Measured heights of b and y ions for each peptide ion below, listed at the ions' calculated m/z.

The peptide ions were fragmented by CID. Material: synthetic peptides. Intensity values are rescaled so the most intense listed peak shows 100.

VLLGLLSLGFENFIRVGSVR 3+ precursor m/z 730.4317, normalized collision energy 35
213.1598 2.00% (b2); 326.2438 2.00% (b3); 337.2088 2.00% (y6²⁺)
383.2653 6.00% (b4); 393.7509 3.00% (y7²⁺); 418.2408 2.00% (y4)
467.2851 3.00% (y8²⁺); 496.3493 13.00% (b5); 517.3093 2.00% (y5)
524.3065 6.00% (y9²⁺); 588.8278 7.00% (y10²⁺); 609.4334 17.00% (b6)
662.3621 17.00% (y11²⁺); 690.8727 100.00% (y12²⁺); 696.4655 7.00% (b7)
747.4148 25.00% (y13²⁺); 790.9308 68.99% (y14²⁺); 809.5495 11.00% (b8)
836.9929 3.00% (b15²⁺); 847.4728 70.02% (y15²⁺); 866.5710 4.00% (b9)
886.5271 2.00% (b16²⁺); 904.0149 13.00% (y16²⁺); 932.5256 60.01% (y17²⁺)
933.5629 20.00% (y8); 958.5538 3.00% (b18²⁺); 989.0676 85.01% (y18²⁺)
1013.6394 2.00% (b10); 1045.6096 4.00% (y19²⁺)

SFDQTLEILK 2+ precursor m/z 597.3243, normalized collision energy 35
235.1077 21.00% (b2); 260.1969 10.00% (y2); 350.1347 11.00% (b3)
373.2809 13.00% (y3); 478.1932 8.00% (b4); 480.2740 10.00% (y8²⁺)
502.3235 30.00% (y4); 553.8082 3.00% (y9²⁺); 579.2409 15.00% (b5)
615.4076 18.01% (y5); 692.3250 11.00% (b6); 716.4553 26.00% (y6)
821.3676 7.00% (b7); 844.5139 18.01% (y7); 934.4517 11.00% (b8)
959.5408 100.00% (y8); 1047.5356 22.00% (b9)

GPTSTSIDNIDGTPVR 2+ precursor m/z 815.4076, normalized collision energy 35
256.1292 2.00% (b3); 343.1612 2.00% (b4); 371.2401 49.00% (y3)
444.2089 5.00% (b5); 472.2878 10.00% (y4); 529.3093 62.99% (y5)
531.2409 5.00% (b6); 550.2908 2.00% (y10²⁺); 593.8068 5.00% (y11²⁺)
644.3362 66.99% (y6); 687.8466 3.00% (y13²⁺); 738.3704 4.00% (y14²⁺)
757.4203 31.01% (y7); 759.3519 22.00% (b8); 786.8969 16.00% (y15²⁺)
871.4632 38.99% (y8); 873.3948 4.00% (b9); 986.4789 100.00% (b10)
1099.5742 36.01% (y10); 1101.5059 28.00% (b11); 1158.5273 3.00% (b12)
1186.6062 54.00% (y11); 1259.5750 17.00% (b13); 1374.6859 4.00% (y13)
1455.6962 5.00% (b15)